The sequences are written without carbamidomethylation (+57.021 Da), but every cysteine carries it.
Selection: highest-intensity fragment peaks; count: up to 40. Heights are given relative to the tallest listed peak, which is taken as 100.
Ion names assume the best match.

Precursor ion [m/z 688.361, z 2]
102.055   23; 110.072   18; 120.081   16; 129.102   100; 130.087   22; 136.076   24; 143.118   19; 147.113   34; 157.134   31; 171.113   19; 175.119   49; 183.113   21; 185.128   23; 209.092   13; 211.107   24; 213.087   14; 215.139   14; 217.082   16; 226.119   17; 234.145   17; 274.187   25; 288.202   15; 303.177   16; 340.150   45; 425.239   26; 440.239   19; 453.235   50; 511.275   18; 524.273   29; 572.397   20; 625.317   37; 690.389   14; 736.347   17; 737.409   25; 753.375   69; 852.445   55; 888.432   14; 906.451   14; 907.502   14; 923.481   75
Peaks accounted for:
175.119  y_1 +R
303.177  y_2 +Q
440.239  y_3 +H
511.275  y_4 +A
625.317  y_5 +N
753.375  y_6 +Q
852.445  y_7 +V
923.481  y_8 +A
211.107  b_2 +(-17.03)-QV
340.150  b_3 +E
453.235  b_4 +I
524.273  b_5 +A
736.347  y_6-NH3
906.451  y_8-NH3
183.113  a_2
425.239  a_4
143.118  internal-AV-CO
157.134  internal-IA-CO
171.113  internal-AV
185.128  internal-IA
102.055  Imm-E
110.072  Imm-H
Likeliest peptide: (-17.03)-QVEIAVQNAHQR (0.99)
Modified residues: cyclisation to pyroglutamate on the N-terminus
Chemical formula: C58H94N20O19
Theoretical neutral mass: 1374.7004 Da
Explained intensity: 63%
Bonds covered: 10 of 11
Species: Homo sapiens
Residues the ladder does not order: Q1-V2

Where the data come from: The sample analysed here came from Homo sapiens. Conditions of this sample: material: purified centrosomes; extract: centrosome fraction; method: nanoLC-MS/MS, Q Exactive. The protease here was trypsin. Fragmentation type: HCD.